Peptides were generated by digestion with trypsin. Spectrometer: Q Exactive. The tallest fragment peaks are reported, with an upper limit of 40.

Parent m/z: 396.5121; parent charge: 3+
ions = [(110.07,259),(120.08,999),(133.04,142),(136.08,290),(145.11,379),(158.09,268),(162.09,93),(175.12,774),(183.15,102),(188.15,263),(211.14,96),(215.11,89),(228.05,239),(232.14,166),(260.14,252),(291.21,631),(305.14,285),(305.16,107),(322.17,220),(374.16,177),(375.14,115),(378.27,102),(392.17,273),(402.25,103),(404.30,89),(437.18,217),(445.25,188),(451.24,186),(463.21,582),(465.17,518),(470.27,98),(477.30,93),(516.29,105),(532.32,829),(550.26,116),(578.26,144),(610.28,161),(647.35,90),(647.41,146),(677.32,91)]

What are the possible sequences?
(itraq4)-C(cam)C(cam)LFAC(cam)GR
Conf.: confident, 99%

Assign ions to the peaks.
m/z 175.12: y1 +R
m/z 232.14: y2 +G
m/z 392.17: y3 +C(cam)
m/z 463.21: y4 +A
m/z 610.28: y5 +F
m/z 305.14: b1 +(itraq4)-C(cam)
m/z 465.17: b2 +C(cam)
m/z 578.26: b3 +L
m/z 158.09: y1-NH3
m/z 215.11: y2-NH3
m/z 374.16: y3-H2O
m/z 375.14: y3-NH3
m/z 437.18: a2
m/z 550.26: a3
m/z 120.08: immonium F
m/z 133.04: immonium C(cam)
m/z 145.11: cleaved tag

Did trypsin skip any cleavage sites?
No missed cleavages.

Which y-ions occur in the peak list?
y1, y2, y3, y4 and y5.

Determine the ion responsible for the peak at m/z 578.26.
At m/z 578.26: b3, corresponding to the first 3 residues (CCL), charge 1+.

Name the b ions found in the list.
b1, b2 and b3.